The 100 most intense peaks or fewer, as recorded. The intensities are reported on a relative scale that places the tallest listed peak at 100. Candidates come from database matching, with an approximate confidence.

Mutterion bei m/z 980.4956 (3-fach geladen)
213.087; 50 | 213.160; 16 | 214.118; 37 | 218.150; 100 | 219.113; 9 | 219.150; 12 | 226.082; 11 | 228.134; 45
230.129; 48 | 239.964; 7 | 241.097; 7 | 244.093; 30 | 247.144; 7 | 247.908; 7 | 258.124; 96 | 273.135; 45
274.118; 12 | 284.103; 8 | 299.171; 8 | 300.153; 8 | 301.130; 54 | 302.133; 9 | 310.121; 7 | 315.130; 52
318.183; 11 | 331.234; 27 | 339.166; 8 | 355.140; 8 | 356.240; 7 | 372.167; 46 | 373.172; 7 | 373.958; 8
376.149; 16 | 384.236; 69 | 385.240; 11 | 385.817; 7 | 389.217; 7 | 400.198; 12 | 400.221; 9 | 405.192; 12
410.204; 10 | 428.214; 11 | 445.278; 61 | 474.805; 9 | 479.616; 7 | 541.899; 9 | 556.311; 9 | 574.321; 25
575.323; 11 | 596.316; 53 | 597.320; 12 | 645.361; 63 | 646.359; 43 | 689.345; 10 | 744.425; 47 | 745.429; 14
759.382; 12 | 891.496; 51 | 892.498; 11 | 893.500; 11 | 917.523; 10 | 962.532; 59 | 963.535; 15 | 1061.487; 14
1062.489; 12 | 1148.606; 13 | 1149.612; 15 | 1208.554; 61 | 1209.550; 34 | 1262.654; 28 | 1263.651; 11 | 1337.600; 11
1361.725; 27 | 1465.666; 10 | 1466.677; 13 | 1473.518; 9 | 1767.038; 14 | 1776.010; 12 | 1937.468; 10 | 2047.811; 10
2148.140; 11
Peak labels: internal-PD = 213.09 | internal-LV = 213.16 | internal-VN = 214.12 | y2 = 218.15 | internal-AF = 219.11 | internal-FV-CO = 219.15 | internal-EN-H2O = 226.08 | b2 = 228.13 | internal-WA-CO = 230.13 | internal-EN = 244.09 | internal-FV = 247.14 | internal-WA = 258.12 | internal-NW-CO = 273.14 | internal-NLA = 299.17 | internal-VAE = 300.15 | internal-NW = 301.13 | internal-NW iso1 = 302.13 | internal-AEN = 315.13 | internal-AFV = 318.18 | y3 = 331.23 | a3 = 356.24 | internal-NWA = 372.17 | internal-NWA iso1 = 373.17 | internal-PDY = 376.15 | b3 = 384.24 | b3 iso1 = 385.24 | internal-AFVA = 389.22 | internal-VNW = 400.20 | internal-FWA = 405.19 | internal-AENL = 428.21 | y4 = 445.28 | y5-H2O = 556.31 | y5 = 574.32 | y5 iso1 = 575.32 | b5 = 596.32 | b5 iso1 = 597.32 | y6 = 645.36 | y6 iso1 = 646.36 | y7 = 744.43 | y7 iso1 = 745.43 | b6 = 759.38 | y8 = 891.50 | y8 iso1 = 892.50 | y8 iso2 = 893.50 | y9 = 962.53 | y9 iso1 = 963.54 | b9 = 1061.49 | b9 iso1 = 1062.49 | y10 = 1148.61 | y10 iso1 = 1149.61 | b10 = 1208.55 | b10 iso1 = 1209.55 | y11 = 1262.65 | y11 iso1 = 1263.65 | y12 = 1361.73 | b12 = 1465.67 | b12 iso1 = 1466.68
First choice: NLRPDYMNGFWALVNWAFVAENLAK
Posterior probability: 99%
Modified residues: none; Error: +2.1 ppm; Share of listed intensity explained: 88%; Protein match: Superoxide dismutase (sodB, A0A191W555); Species: Vibrio anguillarum; Observed mass: 2938.465 Da; Order not fixed by the main ion series: N1-L2, P4-D5, M7-G9, W11-A12, A24-K25

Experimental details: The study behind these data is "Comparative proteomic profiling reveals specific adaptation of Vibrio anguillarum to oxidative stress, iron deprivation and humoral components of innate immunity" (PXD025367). The sample was obtained from Vibrio anguillarum. The peptides come from proteins digested with trypsin. How were the spectra acquired? On Q Exactive, using HCD.